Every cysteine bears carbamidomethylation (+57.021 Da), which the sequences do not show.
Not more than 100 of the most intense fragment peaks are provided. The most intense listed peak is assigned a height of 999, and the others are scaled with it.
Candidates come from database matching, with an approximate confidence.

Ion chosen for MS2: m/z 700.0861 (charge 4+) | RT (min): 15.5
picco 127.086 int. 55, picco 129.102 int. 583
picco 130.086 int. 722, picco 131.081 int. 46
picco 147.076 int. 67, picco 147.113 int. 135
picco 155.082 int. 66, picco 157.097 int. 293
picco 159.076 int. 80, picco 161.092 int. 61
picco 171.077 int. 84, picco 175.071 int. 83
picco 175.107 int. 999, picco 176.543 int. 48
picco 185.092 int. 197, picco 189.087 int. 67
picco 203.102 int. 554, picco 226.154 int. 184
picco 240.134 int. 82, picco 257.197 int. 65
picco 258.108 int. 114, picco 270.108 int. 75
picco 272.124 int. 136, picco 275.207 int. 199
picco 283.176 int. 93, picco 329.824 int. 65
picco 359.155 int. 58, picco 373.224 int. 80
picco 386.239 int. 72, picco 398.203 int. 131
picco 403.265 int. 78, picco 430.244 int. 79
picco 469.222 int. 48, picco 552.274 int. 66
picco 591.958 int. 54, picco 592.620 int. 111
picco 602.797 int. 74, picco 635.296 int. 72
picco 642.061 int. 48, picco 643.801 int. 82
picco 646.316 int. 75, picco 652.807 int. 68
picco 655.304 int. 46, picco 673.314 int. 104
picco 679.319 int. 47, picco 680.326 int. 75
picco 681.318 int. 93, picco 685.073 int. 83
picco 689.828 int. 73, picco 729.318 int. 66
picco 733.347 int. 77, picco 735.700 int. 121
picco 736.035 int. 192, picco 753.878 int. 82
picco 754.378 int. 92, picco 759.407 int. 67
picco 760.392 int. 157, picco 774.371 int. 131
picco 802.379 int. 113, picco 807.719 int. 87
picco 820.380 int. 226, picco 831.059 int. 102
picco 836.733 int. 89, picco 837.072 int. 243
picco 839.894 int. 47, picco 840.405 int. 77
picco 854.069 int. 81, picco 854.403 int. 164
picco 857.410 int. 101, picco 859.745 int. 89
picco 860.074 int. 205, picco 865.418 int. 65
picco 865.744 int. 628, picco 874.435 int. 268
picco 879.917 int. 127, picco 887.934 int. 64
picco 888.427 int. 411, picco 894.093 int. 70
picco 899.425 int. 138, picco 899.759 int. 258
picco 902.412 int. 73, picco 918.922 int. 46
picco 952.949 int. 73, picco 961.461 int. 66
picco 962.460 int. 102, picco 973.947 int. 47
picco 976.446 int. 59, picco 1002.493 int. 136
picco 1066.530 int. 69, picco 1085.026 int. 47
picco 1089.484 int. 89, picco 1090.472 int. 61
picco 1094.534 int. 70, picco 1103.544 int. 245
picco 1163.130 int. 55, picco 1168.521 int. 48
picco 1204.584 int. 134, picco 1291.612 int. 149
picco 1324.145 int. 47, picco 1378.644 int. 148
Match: TTSSTDGPKFPGDKSSTTQNNNQ(deam)QKK - 25%; alternatively TTSSTDGPKFPGDKSSTTQNNN(deam)QQKK - 25%; alternatively TTSSTDGPKFPGDKSSTTQNN(deam)NQQKK - 25%; alternatively TTSSTDGPKFPGDKSSTTQN(deam)NNQQKK - 20%
Positional isomers that this scan does not fully resolve.
Source protein: CCR4-NOT transcription complex subunit 2 (CNOT2, Q9NZN8); Location: 308-333
Fragment ions (first sequence): 127.09 is int(GP-28), 129.10 is y1-18, 130.09 is y1-17, 147.08 is int(SS-28), 147.11 is y1, 155.08 is int(GP), 161.09 is int(TS-28), 171.08 is int(TS-18), 175.07 is int(SS), 175.11 is a2, 185.09 is b2-18, 189.09 is int(TS), 203.10 is b2, 226.15 is int(PK), 257.20 is y2-18, 258.11 is int(Q(deam)Q), 270.11 is int(DGP), 272.12 is b3-18, 275.21 is y2, 283.18 is int(GPK), 359.16 is b4-18, 373.22 is int(PKF), 386.24 is y3-17, 398.20 is int(DGPK), 403.27 is y3, 430.24 is int(GPKF), 552.27 is y9(2+), 592.62 is y16(3+), 602.80 is y10(2+), 646.32 is y11(2+), 681.32 is y12-17(2+), 689.83 is y12(2+), 735.70 is y20(3+), 736.04 is y20(3+) isotope, 753.88 is y13(2+), 754.38 is y13(2+) isotope, 760.39 is y6, 802.38 is y14-18(2+), 807.72 is y22(3+), 836.73 is y23(3+), 837.07 is y23(3+) isotope, 839.89 is y15(2+), 865.74 is y24(3+), 874.44 is y7, 879.92 is y16-17(2+), 888.43 is y16(2+), 899.43 is y25(3+), 899.76 is y25(3+) isotope, 952.95 is y17-18(2+), 1002.49 is y8, 1094.53 is y20-17(2+), 1103.54 is y9, 1204.58 is y10, 1291.61 is y11, 1378.64 is y12

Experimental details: The sample derives from Homo sapiens. Experimental condition: clinical group: histologically normal; time: fetal; material: testis; extract: basic reversed-phase peptide fractionation; method: basic reversed-phase fractionation, LTQ Orbitrap Elite; fraction: 10. Enzyme: trypsin. Precursor fragmentation: HCD.